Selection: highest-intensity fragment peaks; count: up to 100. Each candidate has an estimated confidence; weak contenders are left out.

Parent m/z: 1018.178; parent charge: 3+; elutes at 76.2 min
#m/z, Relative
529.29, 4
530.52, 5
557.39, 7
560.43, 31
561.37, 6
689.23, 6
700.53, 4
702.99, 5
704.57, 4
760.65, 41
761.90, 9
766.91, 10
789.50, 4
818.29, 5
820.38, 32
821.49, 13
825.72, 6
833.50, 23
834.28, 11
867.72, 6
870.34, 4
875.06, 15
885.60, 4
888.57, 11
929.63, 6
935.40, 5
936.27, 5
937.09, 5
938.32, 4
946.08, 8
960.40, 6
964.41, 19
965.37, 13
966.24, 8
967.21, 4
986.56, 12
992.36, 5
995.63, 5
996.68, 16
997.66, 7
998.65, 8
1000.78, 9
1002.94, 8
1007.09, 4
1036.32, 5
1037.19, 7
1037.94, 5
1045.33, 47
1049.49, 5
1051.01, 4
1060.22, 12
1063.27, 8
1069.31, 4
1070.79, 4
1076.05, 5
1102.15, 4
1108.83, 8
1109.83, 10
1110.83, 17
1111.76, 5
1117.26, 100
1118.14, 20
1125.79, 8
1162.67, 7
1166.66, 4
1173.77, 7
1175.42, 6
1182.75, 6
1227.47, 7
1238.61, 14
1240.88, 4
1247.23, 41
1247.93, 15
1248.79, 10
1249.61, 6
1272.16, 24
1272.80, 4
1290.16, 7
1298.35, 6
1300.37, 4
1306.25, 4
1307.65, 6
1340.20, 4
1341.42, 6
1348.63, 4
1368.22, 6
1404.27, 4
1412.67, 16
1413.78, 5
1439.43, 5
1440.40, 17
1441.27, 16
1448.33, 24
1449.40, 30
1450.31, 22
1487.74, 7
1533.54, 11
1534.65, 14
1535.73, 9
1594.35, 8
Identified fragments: 560.43 [y(3) +PSK[TMT6plex]]; 820.38 [y(5) +ME]; 935.40 [y(6) +D]; 1049.49 [y(7) +N]; 1162.67 [y(8) +L]; 760.65 [y(9)^2 +K[TMT6plex]]; 875.06 [y(11)^2 +ND]; 996.68 [y(13)^2 +NE]; 1045.33 [y(14)^2 +P]; 1110.83 [y(15)^2 +M]; 1298.35 [y(18)^2 +VFE]; 557.39 [b(2) +[TMT6plex]-C[Nethylmaleimide]V]; 833.50 [b(4) +FE]; 964.41 [b(5) +M]; 1533.54 [b(10)]; 946.08 [b(11)^2 +K[TMT6plex]]; 1117.26 [b(14)^2 +LND]; 1182.75 [b(15)^2 +M]; 1247.23 [b(16)^2 +E]; 529.29 [a(2)]; 561.37 [y(3)+i]; 821.49 [y(5)+i]; 965.37 [b(5)+i]
Putative peptide: [TMT6plex]-C[Nethylmaleimide]VFEMPNENDK[TMT6plex]LNDMEPSK[TMT6plex] 99%
Formula: C123[13C]12H213N28[15N]3O42S3 | Calculated monoisotopic mass: 3051.4960 Da | Backbone bonds with an ion: 13 of 18 | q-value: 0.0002 | Order taken from the database: F3-E4, N7-E8, N9-D10, P17-K19

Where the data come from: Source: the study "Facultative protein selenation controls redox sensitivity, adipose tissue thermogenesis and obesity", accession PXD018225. Organism(s): Mus musculus. Digestion enzyme: trypsin. Acquisition details: instrument LTQ Orbitrap Velos, fragmentation CID. Fragments were measured at unit resolution, so match them within 0.5 m/z.